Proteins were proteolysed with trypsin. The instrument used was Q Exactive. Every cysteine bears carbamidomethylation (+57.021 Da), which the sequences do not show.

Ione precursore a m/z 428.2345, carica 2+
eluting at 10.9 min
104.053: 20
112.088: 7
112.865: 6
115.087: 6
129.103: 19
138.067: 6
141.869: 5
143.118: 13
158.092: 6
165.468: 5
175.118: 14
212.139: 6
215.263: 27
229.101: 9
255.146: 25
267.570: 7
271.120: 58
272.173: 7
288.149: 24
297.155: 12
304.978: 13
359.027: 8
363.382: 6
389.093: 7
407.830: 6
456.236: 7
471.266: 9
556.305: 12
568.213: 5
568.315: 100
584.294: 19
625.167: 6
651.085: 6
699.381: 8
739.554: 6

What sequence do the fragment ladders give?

At charge 2+, a precursor m/z of 428.2345 gives a neutral mass of 854.454 Da.

The y series goes from the C-terminus, and its starting value is water plus a proton (19.018):
y1 175.118: +156.100 = R
y2 272.173: +97.055 = P
y4 471.266: +199.093 = a gap that fits A + Q (order open)
y5 568.315: +97.049 = P
Last y ion to MH+: 287.15 = a gap that fits M + R, or T + W (order open)

Starting from a proton (1.007), the b series reads from the N-terminus:
b2 288.149: +287.142 = a gap that fits M + R, or T + W (order open)
b4 456.236: +168.087 = a gap that fits A + P (order open)
b5 584.294: +128.058 = Q
Last b ion to whole peptide (MH+, less water): 253.16 = a gap that fits P + R (order open)

Given the precursor mass, the b ion at 456.236 and the y ion at 471.266 break bonds that are 71.03 apart: A

Result: [287.142 Da]PAQPR, incomplete where a mass is shown.

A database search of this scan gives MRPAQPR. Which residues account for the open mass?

The gap of 287.142 is MR, calculated 287.142.
Total: 854.454 Da calculated, 854.454 Da from the precursor.

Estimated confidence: 99%
Assigned peaks: 175.118 y1+ +R | 272.173 y2+ +P | 471.266 y4+ +AQ | 568.315 y5+ +P | 288.149 b2+ +MR | 456.236 b4+ +PA | 584.294 b5+ +Q | 158.092 y1-NH3+ | 255.146 y2-NH3+ | 271.120 b2-NH3+ | 297.155 internal PAQ | 104.053 immonium M | 112.088 immonium R-NH3